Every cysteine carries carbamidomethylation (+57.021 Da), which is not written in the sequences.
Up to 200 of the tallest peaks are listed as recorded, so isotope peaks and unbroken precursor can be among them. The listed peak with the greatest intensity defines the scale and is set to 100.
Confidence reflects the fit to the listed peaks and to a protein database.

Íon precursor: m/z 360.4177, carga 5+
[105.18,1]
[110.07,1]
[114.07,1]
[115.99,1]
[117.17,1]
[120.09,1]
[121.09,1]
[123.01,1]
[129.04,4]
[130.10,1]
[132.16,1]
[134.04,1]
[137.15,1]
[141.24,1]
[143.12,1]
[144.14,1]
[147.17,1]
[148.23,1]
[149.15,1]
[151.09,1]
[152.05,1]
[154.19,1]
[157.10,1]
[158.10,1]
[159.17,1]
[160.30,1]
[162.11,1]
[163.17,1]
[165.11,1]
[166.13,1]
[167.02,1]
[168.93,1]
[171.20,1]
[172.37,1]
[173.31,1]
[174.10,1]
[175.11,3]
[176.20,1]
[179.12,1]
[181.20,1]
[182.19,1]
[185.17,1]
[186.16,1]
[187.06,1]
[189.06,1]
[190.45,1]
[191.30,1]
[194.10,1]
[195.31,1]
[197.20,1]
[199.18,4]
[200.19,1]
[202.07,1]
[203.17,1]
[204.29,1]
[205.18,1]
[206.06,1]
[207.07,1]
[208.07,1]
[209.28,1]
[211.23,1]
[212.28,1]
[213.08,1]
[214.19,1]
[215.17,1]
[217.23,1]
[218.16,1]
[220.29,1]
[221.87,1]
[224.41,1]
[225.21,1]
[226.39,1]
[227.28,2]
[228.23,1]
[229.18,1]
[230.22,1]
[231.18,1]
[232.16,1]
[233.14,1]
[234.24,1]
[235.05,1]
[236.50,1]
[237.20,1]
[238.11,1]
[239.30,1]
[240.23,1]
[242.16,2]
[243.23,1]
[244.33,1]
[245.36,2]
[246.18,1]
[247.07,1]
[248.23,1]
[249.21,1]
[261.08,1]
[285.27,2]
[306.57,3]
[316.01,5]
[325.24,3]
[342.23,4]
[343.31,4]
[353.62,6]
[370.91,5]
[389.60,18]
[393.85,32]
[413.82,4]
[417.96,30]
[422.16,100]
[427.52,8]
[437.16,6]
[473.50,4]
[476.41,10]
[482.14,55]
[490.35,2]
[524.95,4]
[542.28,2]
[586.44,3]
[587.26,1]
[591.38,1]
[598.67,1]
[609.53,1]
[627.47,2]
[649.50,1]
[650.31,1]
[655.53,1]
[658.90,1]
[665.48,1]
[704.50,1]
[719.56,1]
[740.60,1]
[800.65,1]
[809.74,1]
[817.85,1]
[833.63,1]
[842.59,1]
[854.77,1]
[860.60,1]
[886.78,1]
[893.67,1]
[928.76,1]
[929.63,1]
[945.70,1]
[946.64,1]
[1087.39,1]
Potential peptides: {"LIKPELNHLIHELTK": 0.99}
PTMs: none
Chemical formula: C83H140N22O22
Calculated mass: 1797.0513 Da
Mass error: +0.5 ppm
Explained intensity: 34%
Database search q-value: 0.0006
Source protein: Molybdenum cofactor biosynthesis protein B (moaB, P65406)
Observed mass: 1797.052 Da
Assigned peaks: [(129.04, "y1-H2O"), (199.18, "a2"), (227.28, "b2"), (285.27, "y7+++"), (316.01, "b8+++"), (343.31, "y3-H2O"), (353.62, "b9+++"), (370.91, "y6++"), (427.52, "y7++"), (437.16, "b11+++"), (473.50, "b8++"), (476.41, "y12-NH3+++ or y12-H2O+++"), (482.14, "y12+++"), (524.95, "y13+++"), (586.44, "b10++")]

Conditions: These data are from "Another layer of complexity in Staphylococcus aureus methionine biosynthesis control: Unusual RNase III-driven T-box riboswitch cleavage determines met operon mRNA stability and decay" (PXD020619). The sample originates from Staphylococcus aureus subsp. aureus str. Newman. Recorded for this sample: strain: Newman; material: cells; medium: chemically defined medium without methionine; treatment: methionine addition after methionine deprivation; dose: 10 mM methionine. Cleaved with trypsin. Fragment m/z values are accurate only to about 0.5.